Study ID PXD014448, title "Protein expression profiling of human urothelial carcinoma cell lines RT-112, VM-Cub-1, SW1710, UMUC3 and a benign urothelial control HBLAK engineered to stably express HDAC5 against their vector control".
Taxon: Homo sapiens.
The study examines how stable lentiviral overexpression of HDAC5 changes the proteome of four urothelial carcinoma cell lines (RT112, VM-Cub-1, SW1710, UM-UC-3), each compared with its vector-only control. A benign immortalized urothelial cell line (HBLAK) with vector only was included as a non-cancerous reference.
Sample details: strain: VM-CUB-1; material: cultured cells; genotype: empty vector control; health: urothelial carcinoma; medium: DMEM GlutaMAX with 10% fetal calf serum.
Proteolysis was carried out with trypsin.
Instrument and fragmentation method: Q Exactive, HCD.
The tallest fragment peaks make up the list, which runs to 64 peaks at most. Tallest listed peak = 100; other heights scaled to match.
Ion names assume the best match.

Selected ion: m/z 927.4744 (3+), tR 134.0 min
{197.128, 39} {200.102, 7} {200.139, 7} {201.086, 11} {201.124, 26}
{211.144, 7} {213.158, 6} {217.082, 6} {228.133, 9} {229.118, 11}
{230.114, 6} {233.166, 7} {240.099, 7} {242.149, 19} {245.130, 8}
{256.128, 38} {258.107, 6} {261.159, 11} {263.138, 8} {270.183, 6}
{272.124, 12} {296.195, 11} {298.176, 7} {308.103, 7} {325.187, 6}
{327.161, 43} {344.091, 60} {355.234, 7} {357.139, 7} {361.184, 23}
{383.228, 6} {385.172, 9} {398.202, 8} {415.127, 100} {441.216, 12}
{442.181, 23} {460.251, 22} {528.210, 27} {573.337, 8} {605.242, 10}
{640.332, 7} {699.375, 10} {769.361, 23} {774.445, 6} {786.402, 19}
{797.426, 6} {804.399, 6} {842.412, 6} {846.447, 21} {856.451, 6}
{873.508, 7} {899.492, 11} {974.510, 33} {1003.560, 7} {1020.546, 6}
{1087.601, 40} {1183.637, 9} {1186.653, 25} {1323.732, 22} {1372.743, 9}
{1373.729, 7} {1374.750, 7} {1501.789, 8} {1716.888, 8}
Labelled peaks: int. PV 197.128; int. AE 201.086; int. LP 211.144; int. VI 213.158; int. QE-CO 230.114; int. QE-H2O 240.099; int. LQ 242.149; int. QE 258.107; int. IVG 270.183; int. AEA 272.124; int. PVV 296.195; b3 344.091; int. LQL 355.234; y3 361.184; int. PVVS 383.228; b4 415.127; y4 460.251; b5 528.210; y5 573.337; int. PVVSQE 640.332; b7 769.361; y7 846.447; y8 974.510; y9 1087.601; y20^2 1183.637; y10 1186.653; y11 1372.743; y12 1501.789; y14 1716.888
What it could be:
- C[+39.9949]AEALQLPVVSQEWVIQC[+57.0215]LIVGER (likely)
Precursor neutral mass: 2779.401 Da